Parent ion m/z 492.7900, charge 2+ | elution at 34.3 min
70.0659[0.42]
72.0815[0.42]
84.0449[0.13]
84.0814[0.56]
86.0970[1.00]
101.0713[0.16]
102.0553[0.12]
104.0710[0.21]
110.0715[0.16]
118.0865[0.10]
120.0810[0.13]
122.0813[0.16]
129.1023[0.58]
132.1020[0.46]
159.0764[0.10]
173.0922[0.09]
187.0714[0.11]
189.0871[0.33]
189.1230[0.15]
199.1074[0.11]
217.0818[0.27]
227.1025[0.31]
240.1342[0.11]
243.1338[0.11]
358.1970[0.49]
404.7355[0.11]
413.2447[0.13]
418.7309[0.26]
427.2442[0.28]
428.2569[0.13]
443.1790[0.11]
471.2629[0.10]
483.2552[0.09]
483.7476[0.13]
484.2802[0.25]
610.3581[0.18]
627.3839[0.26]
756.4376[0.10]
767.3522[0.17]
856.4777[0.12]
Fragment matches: 132.1020 y(1) +I, 358.1970 y(3) +PE, 856.4777 y(7), 627.3839 b(5), 427.2442 b(7)++ +PE, 243.1338 y(2)-H2O, 240.1342 b(2)-H2O, 610.3581 b(5)-NH3, 418.7309 b(7)-NH3++, 484.2802 precursor-NH3++, 199.1074 internal-PE-CO, 227.1025 internal-PE, 70.0659 P immonium, 84.0449 E-H2O immonium, 84.0814 K-NH3 immonium, 86.0970 L/I immonium, 101.0713 Q immonium, 102.0553 E immonium
Shortlist:
1. KEKIQPEI (90%)
Mods: none | Monoisotopic mass: 983.5651 Da | Protein match: Engulfment and cell motility protein 1 (ELMO1, Q92556) | Protein positions: 537-544 | Observed mass: 983.565 Da | Stretches of unproven order: E2-Q5, P6-E7

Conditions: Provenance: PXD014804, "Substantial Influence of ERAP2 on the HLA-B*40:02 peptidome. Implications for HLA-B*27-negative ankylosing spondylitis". The sample originates from Homo sapiens. Experimental condition: strain: HMy2.C1R transfected with HLA-B*40:02; material: B lymphoblastoid cells; extract: HLA class I-bound peptides (W6/32 immunoaffinity, acid elution). No digest: the peptides were measured without adding a protease. Instrument = Q Exactive; fragmentation = HCD.